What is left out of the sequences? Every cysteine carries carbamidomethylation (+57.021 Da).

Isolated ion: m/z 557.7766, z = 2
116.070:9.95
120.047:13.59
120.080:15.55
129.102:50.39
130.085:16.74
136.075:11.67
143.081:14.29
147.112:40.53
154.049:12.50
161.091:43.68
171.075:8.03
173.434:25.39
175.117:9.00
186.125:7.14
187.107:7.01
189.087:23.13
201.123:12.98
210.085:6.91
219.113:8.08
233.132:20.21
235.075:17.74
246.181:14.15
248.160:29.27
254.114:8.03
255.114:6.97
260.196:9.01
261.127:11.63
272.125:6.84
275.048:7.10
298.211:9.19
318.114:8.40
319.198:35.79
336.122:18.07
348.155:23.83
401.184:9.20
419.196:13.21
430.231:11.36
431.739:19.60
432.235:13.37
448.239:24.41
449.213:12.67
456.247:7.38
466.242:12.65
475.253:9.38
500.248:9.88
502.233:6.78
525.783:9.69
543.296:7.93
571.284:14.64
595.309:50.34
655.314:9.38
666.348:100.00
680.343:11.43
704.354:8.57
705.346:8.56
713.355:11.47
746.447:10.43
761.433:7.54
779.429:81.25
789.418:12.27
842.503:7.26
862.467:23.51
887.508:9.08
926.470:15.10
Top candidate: TSM(+15.99)LAFEATK, 99%
Elemental formula: C48H79N11O17S | Precursor mass error: +0.9 ppm | Matched intensity: 65% | Bond coverage: 8 of 9 | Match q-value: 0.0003 | From protein: HlyC/CorC family transporter (HMPREF0397_0525, D5RBE0) | Residues: 203-212 | Stretches of unproven order: T1-S2
Labelled peaks: 666.348 [y6] | 779.429 [y7] | 129.102 [y1-H2O] | 595.309 [y5] | 161.091 [a2] | 147.112 [y1] | 319.198 [y3] | 248.160 [y2] | 448.239 [y4] | 348.155 [internal-AFE] | 862.467 [y8-CH4SO] | 189.087 [b2] | 233.132 [internal-M(+15.99)L-CO] | 336.122 [b3] | 235.075 [internal-SM(+15.99)] | 130.085 [y1-NH3] | 120.080 [imm. F] | 926.470 [y8] | 419.196 [internal-SM(+15.99)LA] | 449.213 [b4] | 261.127 [internal-M(+15.99)L] | 430.231 [y4-H2O] | 318.114 [b3-H2O] | 219.113 [internal-AF] | 171.075 [b2-H2O] | 456.247 [b5-CH4SO] | 272.125 [b3-CH4SO] | 502.233 [b5-H2O]

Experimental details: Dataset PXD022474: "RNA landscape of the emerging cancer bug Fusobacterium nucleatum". The sample was sourced from Fusobacterium nucleatum subsp. nucleatum ATCC 23726. Sample conditions: strain: ATCC 23726. Protein cleavage by trypsin. Spectra were acquired by HCD fragmentation; the instrument was Orbitrap Fusion.